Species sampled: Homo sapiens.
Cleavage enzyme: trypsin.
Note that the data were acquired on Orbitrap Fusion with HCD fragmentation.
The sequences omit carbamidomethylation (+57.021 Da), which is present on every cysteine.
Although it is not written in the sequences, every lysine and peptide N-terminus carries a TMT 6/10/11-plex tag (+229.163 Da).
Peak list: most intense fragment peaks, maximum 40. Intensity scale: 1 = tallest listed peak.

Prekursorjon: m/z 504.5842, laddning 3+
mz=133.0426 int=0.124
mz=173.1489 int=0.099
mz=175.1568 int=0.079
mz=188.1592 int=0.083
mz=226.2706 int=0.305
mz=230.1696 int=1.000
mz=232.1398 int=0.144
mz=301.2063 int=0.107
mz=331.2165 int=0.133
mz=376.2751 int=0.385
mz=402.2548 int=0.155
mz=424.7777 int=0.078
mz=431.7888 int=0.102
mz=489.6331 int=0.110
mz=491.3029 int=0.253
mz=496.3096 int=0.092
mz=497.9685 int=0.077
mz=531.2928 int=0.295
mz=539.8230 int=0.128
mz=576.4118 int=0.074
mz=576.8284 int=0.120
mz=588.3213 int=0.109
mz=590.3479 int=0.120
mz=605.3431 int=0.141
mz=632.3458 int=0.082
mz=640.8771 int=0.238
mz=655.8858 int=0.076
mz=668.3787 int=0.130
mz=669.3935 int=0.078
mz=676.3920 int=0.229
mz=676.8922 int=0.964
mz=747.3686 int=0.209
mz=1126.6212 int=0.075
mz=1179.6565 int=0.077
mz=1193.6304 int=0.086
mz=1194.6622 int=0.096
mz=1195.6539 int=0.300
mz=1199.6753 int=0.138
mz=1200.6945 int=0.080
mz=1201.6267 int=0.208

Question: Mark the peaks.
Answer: 133.0426 -> C(cam) immonium, 230.1696 -> tag ion, 301.2063 -> b1, 376.2751 -> y1, 402.2548 -> b2, 491.3029 -> y2, 531.2928 -> b3, 588.3213 -> y3-NH3, 605.3431 -> y3, 632.3458 -> b4, 747.3686 -> b5

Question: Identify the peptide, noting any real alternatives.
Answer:
1. ATETDCNDK (near certain)